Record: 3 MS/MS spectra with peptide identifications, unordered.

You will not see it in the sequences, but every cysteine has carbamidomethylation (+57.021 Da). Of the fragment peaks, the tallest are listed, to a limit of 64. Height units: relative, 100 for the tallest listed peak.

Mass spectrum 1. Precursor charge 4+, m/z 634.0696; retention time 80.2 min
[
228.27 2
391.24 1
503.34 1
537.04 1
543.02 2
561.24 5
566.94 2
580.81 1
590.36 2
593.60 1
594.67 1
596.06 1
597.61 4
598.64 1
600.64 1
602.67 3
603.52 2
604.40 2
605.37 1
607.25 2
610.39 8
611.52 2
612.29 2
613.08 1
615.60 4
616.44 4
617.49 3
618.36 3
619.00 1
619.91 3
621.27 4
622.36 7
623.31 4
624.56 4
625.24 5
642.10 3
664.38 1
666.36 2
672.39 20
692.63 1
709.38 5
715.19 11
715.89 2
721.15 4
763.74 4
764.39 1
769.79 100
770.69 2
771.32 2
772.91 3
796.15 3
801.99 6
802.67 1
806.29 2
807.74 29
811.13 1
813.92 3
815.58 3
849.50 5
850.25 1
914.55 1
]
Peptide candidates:
- INYEWFHCTPIKEPQSGSVIK	very high, 99%
Elemental formula: C116H173N29O33S; Mass error: +0.9 ppm; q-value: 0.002; Neutral mass: 2532.249 Da
Annotation: 610.39 y16³⁺, 642.10 y12²⁺, 672.39 y17³⁺, 715.19 y18³⁺, 769.79 y19³⁺, 807.74 y20³⁺, 815.58 y8

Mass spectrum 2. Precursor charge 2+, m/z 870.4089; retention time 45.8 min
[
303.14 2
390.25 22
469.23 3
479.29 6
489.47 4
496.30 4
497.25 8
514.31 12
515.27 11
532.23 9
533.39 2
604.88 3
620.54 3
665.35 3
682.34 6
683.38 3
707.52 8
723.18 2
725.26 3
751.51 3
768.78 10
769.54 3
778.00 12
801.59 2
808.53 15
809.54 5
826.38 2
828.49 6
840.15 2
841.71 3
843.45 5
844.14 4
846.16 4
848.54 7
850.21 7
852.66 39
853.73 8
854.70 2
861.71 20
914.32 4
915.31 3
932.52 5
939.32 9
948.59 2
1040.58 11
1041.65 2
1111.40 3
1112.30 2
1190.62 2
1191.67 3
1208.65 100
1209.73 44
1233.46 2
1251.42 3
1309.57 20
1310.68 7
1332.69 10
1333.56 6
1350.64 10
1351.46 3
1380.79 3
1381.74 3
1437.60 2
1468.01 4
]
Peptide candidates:
- NASSATPATMTSMVSQR	very high, 99%
Elemental formula: C68H118N22O27S2; Mass error: +3.1 ppm; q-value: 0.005; Neutral mass: 1738.803 Da
Annotation: 303.14 y2, 390.25 y3, 489.47 y4, 514.31 b6-H2O, 532.23 b6, 533.39 b6 iso1, 604.88 y11²⁺, 620.54 y5, 682.34 b8-H2O, 707.52 y6, 778.00 y15²⁺, 801.59 b9, 808.53 y7, 809.54 y7 iso1, 861.71 p-H2O²⁺, 914.32 b10-H2O, 932.52 b10, 939.32 y8, 1040.58 y9, 1041.65 y9 iso1, 1190.62 y11-H2O, 1191.67 y11-NH3, 1208.65 y11, 1209.73 y11 iso1, 1233.46 b13-H2O, 1251.42 b13, 1309.57 y12, 1310.68 y12 iso1, 1332.69 b14-H2O, 1350.64 b14, 1351.46 b14 iso1, 1380.79 y13, 1381.74 y13 iso1, 1437.60 b15

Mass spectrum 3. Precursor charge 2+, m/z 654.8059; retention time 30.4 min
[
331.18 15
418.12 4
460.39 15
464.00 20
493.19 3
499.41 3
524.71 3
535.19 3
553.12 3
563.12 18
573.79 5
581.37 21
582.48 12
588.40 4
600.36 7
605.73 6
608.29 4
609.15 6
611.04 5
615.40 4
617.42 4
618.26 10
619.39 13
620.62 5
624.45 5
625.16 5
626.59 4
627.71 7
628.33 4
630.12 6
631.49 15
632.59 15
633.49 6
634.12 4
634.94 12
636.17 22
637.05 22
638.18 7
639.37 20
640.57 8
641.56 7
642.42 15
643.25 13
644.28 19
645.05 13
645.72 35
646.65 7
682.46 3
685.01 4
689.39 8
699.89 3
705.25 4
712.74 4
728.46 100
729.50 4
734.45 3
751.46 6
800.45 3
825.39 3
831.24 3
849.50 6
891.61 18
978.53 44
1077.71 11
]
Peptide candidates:
- CAVSYPGNPTSR	high, 90%
Elemental formula: C54H85N17O19S; Mass error: +3.4 ppm; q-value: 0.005; Neutral mass: 1307.597 Da
Annotation: 331.18 b3, 460.39 y4, 581.37 b5, 631.49 y6, 645.72 p-H2O²⁺, 728.46 y7, 729.50 y7 iso1, 849.50 b8, 891.61 y8, 978.53 y9, 1077.71 y10

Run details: The sample under study is from Saccharomyces cerevisiae. The study seeks yeast proteins whose older copies are preferentially retained by mother cells at division, which may contribute to replicative aging. Virgin G1 cells were grown through one synchronized cycle while newly synthesized proteins were labelled with stable-isotope amino acids; mother and daughter cells were then separated and their proteomes analysed in three datasets, each fractionated. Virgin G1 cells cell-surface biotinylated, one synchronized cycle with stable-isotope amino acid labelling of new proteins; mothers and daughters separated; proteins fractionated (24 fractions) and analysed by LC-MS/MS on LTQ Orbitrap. Digested with trypsin. Spectrometer: LTQ Orbitrap. The fragment scans are low resolution (about ±0.5 m/z).